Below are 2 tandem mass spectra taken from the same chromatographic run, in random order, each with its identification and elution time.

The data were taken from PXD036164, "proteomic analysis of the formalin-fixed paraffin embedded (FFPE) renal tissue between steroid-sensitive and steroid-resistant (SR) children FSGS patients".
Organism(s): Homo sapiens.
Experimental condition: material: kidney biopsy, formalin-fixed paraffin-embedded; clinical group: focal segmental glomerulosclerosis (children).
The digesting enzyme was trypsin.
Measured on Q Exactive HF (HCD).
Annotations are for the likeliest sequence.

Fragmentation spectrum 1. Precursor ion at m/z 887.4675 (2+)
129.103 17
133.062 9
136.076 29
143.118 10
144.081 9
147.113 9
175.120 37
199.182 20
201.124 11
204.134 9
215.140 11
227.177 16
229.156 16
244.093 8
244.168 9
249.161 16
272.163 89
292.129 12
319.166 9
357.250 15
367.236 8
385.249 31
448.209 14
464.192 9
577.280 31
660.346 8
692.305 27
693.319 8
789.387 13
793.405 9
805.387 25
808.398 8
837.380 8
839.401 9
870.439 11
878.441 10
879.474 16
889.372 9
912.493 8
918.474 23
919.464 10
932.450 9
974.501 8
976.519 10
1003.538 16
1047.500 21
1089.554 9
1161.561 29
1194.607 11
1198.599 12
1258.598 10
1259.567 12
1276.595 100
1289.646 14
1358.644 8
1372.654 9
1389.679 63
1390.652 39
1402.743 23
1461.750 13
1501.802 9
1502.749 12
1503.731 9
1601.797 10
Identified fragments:
mz,ion
175.120,y1
199.182,int(II-CO)
227.177,int(II)
244.093,int(NE)
244.168,a3
272.163,b3
357.250,a4
367.236,b4-H2O
385.249,b4
464.192,y3
577.280,y4
692.305,y5
805.387,y6
839.401,b8-NH3
878.441,parent-H2O^2
918.474,y7
1047.500,y8
1161.561,y9
1258.598,y10-H2O
1259.567,y10-NH3
1276.595,y10
1372.654,y11-NH3
1389.679,y11
1502.749,y12
Best candidate: TGIILN[+0.9840]NELLDLC[+57.0215]ER
Chance of being right: 0.98
Retention time: 59.6 min

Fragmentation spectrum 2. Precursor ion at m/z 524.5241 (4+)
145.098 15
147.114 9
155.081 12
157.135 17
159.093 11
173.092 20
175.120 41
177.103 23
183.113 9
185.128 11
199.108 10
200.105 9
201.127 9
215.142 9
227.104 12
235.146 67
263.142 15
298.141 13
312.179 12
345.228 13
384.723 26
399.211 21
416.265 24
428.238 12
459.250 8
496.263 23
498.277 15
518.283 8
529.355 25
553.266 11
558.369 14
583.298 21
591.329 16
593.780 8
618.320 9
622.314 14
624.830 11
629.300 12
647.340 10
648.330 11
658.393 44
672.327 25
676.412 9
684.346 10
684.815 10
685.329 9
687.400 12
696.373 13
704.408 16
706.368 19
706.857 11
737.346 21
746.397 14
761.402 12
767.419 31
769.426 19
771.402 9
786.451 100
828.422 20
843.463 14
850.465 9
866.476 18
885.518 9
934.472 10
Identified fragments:
mz,ion
145.098,a2
155.081,b2-H2O
173.092,b2
175.120,y1
200.105,y3^2
298.141,int(PEA)
312.179,y2
399.211,y3
496.263,y4
553.266,b6-H2O
583.298,y5
624.830,y12^2
684.346,b7
696.373,y6
706.368,y13^2
767.419,y7
866.476,y8
Best candidate: TATPEAIYGTSHVAISPSHR
Chance of being right: 0.99
Retention time: 20.6 min